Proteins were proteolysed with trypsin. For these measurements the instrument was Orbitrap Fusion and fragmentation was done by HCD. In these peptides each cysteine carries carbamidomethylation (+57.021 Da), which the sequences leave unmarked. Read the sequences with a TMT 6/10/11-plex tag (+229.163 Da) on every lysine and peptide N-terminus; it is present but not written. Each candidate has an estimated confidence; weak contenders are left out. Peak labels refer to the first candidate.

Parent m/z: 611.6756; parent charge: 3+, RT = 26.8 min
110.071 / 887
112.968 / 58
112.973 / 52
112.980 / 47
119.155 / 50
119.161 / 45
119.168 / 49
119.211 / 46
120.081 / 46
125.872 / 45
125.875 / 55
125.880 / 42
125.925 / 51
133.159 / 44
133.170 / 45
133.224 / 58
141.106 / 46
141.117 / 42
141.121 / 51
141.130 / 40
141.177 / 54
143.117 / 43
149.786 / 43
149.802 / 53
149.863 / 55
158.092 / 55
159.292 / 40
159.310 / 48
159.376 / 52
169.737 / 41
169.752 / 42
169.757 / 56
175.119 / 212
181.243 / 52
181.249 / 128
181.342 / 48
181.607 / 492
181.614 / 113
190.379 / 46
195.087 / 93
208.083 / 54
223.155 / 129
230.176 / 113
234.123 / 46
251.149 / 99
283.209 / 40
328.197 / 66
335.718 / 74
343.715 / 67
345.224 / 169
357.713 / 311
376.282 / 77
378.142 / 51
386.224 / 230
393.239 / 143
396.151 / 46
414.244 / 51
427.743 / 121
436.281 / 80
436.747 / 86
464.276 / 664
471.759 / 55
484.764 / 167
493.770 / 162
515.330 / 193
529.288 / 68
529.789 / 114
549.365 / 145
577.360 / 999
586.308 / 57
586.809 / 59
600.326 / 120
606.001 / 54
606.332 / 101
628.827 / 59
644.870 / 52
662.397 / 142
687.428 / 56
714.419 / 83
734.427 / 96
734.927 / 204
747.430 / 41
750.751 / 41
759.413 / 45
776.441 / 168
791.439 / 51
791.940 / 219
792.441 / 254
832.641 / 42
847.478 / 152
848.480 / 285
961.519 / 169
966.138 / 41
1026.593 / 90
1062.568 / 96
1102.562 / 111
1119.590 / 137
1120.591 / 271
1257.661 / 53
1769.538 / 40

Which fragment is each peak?
y1 (175.12), y3 (345.22), y5 (515.33), y6 (662.40), y7 (776.44), y8 (847.48), y9 (961.52), y10 (1062.57), y11 (1119.59), y12 2+ (628.83), b1 (393.24), b2 (464.28), b3 (577.36), b4 (714.42), b4 2+ (357.71), b5 2+ (386.22), b6 2+ (436.75), b7 2+ (493.77), b8 2+ (529.29), b9 2+ (586.31), y1-NH3 (158.09), y3-NH3 (328.20), y7-NH3 (759.41), y11-NH3 (1102.56), b6-H2O 2+ (427.74), b7-H2O 2+ (484.76), a2 (436.28), a3 (549.37), precursor-NH3 3+ (606.00), internal-HG (195.09), internal-IH-CO (223.16), internal-IH (251.15), Imm-H (110.07), Imm-F (120.08), b9 2+ isotope (586.81), precursor-NH3 3+ isotope (606.33)

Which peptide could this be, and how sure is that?
1. YAIHGTNANFGIGLR - 0.99

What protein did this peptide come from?
Probable L,D-transpeptidase YbiS (ybiS, P0AAY0), residues 191 to 205 (not unique: other genes encoding it, 2).

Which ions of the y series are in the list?
y1, y3, y5, y6, y7, y8, y9, y10, y11 and y12.